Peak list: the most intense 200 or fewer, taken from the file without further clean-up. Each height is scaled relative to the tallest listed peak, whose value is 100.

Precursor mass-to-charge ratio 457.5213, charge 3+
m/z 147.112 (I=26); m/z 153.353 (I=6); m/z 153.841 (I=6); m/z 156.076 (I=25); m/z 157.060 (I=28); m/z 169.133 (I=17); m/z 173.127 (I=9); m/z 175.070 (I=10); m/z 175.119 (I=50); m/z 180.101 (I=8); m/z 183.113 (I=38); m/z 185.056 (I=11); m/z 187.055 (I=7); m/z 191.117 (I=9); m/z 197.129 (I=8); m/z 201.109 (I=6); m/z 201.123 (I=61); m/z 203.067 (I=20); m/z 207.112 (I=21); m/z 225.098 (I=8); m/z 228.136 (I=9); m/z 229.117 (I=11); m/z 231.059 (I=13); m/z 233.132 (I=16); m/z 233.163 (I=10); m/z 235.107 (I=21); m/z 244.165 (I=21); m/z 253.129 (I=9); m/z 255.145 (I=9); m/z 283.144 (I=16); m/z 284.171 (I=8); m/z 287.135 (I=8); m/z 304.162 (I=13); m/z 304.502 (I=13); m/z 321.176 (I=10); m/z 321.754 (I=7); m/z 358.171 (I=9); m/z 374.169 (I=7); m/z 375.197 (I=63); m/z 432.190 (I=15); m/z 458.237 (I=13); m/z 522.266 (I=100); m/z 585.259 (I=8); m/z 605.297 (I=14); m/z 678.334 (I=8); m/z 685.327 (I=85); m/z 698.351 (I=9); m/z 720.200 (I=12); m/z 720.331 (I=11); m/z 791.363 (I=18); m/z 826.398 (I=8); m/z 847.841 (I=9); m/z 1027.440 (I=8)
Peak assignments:
y1 +K	147.112
y3 +SS	321.176
y5 +FH	605.297
y6 +D	720.331
y7 +A	791.363
b2 +SD	203.067
b2-H2O	185.056
a2	175.070
Likeliest peptide: SDDDFADFHSSK (very likely, 90%)
Mods: none | Chemical formula: C58H79N15O24 | Monoisotopic mass: 1369.5422 Da | Precursor error: -0.1 ppm | Bonds covered: 6 of 11 | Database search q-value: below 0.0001 | Protein: Synergin gamma (SYNRG, Q9UMZ2) | Residues: 772-783 | Neutral mass: 1369.542 Da | Order not fixed by the main ion series: S1-D2, D3-F5, F8-H9

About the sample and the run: Organism: Homo sapiens. Recorded for this sample: material: cells; extract: streptavidin pull-down of biotinylated proteins. Digestion was done with trypsin. Data were collected on Q Exactive HF. The software merged each recognised isotope cluster into one peak at charge 1.